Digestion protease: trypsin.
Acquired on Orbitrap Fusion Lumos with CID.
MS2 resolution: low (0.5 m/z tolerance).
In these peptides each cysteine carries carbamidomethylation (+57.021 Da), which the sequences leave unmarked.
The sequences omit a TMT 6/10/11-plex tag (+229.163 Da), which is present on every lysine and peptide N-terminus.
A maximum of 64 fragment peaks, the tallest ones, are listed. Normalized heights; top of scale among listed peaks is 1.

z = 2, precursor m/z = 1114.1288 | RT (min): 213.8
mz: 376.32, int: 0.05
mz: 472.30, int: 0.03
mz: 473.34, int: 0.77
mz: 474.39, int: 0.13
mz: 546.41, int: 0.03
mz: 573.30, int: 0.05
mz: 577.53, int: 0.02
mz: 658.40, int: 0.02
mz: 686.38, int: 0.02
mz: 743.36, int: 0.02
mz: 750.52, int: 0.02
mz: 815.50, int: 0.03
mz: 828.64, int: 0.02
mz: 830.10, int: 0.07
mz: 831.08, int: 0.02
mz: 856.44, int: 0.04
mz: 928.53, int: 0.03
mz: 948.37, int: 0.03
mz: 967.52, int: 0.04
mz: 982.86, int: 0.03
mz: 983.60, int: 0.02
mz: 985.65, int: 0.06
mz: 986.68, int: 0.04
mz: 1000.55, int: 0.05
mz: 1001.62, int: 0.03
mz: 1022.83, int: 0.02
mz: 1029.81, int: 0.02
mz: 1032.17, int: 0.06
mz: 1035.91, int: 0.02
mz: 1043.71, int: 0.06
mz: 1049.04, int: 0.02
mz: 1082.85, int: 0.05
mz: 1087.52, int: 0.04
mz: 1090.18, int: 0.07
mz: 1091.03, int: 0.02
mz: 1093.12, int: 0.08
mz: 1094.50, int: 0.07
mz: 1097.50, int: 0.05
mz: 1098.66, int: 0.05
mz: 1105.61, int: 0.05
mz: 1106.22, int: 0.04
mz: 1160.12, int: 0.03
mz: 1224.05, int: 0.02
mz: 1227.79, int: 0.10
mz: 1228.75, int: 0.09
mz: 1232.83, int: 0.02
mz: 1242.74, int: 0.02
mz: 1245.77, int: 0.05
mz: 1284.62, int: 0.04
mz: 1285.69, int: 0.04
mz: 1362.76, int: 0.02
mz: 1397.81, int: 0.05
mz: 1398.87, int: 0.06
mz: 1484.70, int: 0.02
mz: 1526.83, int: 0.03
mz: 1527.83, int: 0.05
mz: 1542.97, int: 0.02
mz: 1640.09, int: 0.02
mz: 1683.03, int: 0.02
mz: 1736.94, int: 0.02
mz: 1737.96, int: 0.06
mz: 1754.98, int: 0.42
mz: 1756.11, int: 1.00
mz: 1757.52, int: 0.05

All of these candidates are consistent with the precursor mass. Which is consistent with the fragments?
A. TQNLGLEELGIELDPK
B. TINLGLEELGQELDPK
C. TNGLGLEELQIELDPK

Selected: A, TQNLGLEELGIELDPK.

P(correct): 99%
Assigned peaks: 376.32 is y1; 473.34 is y2; 474.39 is y2 iso1; 573.30 is b3; 658.40 is a4; 743.36 is b5; 856.44 is b6; 967.52 is b7-H2O; 983.60 is y7-NH3; 985.65 is b7; 986.68 is b7 iso1; 1000.55 is y7; 1001.62 is y7 iso1; 1097.50 is b8-NH3; 1227.79 is b9; 1228.75 is b9 iso1; 1242.74 is y9; 1284.62 is b10; 1285.69 is b10 iso1; 1397.81 is b11; 1398.87 is b11 iso1; 1526.83 is b12; 1640.09 is b13; 1736.94 is b14-H2O; 1737.96 is b14-NH3; 1754.98 is b14